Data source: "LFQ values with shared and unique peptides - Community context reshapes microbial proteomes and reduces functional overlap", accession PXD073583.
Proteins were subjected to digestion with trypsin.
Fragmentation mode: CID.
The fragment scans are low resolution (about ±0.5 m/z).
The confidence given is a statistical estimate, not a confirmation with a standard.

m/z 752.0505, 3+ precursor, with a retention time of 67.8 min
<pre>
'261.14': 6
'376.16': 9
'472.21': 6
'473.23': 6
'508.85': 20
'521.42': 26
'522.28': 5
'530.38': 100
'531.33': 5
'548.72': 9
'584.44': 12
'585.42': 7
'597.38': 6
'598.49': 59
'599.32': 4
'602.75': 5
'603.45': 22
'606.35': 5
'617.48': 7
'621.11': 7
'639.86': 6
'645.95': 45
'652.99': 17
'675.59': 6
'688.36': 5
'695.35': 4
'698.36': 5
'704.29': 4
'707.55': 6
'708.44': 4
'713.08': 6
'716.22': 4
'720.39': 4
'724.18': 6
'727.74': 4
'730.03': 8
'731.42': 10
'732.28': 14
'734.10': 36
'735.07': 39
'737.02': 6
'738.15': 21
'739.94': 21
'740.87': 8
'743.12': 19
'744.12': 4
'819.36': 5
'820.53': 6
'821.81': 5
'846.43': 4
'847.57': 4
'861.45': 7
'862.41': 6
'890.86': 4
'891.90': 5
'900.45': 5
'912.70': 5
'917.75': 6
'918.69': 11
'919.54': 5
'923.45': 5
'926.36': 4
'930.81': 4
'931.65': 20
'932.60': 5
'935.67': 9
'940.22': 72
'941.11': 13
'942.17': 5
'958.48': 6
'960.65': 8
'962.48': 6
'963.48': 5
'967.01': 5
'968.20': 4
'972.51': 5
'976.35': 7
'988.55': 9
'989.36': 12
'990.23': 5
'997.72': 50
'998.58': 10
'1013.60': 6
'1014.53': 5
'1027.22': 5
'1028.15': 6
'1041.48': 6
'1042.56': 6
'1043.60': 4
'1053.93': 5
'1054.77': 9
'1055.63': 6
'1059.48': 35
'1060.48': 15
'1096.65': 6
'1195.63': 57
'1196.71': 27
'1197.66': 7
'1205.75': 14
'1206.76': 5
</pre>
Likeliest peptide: FLDPPLHEFVPTEDADIK(carb)K
Probability: 0.85
Elemental formula: C104H156N24O32
Explained intensity: 44%
Species: Butyrivibrio fibrisolvens
Residues whose order the peaks leave open: F1-L2, P5-H7, E8-F9, D14-K18
Peaks accounted for:
m/z 261.14: b2
m/z 376.16: b3
m/z 473.23: b4
m/z 521.42: y9-H2O++
m/z 530.38: y9++
m/z 548.72: b9++
m/z 598.49: b10++
m/z 732.28: y6
m/z 820.53: b7
m/z 861.45: y7
m/z 940.22: y16++
m/z 962.48: y8
m/z 988.55: y17-H2O++
m/z 997.72: y17++
m/z 1054.77: b18++
m/z 1059.48: y9
m/z 1060.48: y9 iso1
m/z 1096.65: b9
m/z 1195.63: b10
m/z 1196.71: b10 iso1